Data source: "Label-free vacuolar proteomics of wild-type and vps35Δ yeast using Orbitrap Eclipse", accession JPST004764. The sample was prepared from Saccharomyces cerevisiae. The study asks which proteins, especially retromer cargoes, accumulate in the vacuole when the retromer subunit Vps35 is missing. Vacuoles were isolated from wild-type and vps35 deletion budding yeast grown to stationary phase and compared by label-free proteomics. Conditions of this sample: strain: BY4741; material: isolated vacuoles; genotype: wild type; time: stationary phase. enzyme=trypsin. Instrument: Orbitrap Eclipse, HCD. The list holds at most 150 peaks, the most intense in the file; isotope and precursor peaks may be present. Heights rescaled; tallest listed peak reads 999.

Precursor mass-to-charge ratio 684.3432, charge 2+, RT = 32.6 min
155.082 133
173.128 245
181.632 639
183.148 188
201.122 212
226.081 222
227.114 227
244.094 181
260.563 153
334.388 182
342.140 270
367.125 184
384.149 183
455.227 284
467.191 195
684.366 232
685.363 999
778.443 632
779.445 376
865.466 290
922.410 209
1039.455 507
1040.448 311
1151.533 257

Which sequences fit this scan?
ENGTTSPIIIDAH
Chance of being right: 99%

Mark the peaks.
y2 227.114, y3 342.140, y4 455.227, y7 778.443, y8 865.466, b2 244.094, b2-H2O 226.081, b4-H2O 384.149, y7 M+1 779.445

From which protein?
Protein transport protein SEC13 (SEC13, Q04491), residues 132 to 144.